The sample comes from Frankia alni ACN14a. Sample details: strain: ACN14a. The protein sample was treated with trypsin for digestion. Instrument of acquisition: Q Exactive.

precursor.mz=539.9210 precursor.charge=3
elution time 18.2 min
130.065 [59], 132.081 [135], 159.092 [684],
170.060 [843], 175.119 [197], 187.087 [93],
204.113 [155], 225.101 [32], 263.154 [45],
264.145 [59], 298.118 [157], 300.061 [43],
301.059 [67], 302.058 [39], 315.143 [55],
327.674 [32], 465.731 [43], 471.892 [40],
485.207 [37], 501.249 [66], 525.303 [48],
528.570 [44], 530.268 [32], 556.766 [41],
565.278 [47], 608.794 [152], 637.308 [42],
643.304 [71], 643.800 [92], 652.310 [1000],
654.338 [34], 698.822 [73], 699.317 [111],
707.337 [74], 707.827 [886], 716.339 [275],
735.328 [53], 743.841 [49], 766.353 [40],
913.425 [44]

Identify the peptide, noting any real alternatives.
WQSSQAFEEGHRR, 0.99

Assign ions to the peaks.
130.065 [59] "none", 132.081 [135] "none", 159.092 [684] "immonium W",
170.060 [843] "none", 175.119 [197] "y1", 187.087 [93] "none",
204.113 [155] "none", 225.101 [32] "none", 263.154 [45] "y4 2+",
264.145 [59] "none", 298.118 [157] "b2-NH3", 300.061 [43] "none",
301.059 [67] "none", 302.058 [39] "none", 315.143 [55] "b2",
327.674 [32] "y5 2+", 465.731 [43] "y7 2+", 471.892 [40] "none",
485.207 [37] "none", 501.249 [66] "y8 2+", 525.303 [48] "y4",
528.570 [44] "none", 530.268 [32] "none", 556.766 [41] "y9-NH3 2+",
565.278 [47] "y9 2+", 608.794 [152] "y10 2+", 637.308 [42] "none",
643.304 [71] "y11-H2O 2+", 643.800 [92] "y11-NH3 2+", 652.310 [1000] "y11 2+",
654.338 [34] "y5", 698.822 [73] "none", 699.317 [111] "none",
707.337 [74] "y12-H2O 2+", 707.827 [886] "y12-NH3 2+", 716.339 [275] "y12 2+",
735.328 [53] "none", 743.841 [49] "none", 766.353 [40] "y6-NH3",
913.425 [44] "y7-NH3"

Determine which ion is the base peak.
The annotation at m/z 652.310 is y11 2+, which stands for the last 11 residues (SSQAFEEGHRR), charge 2+.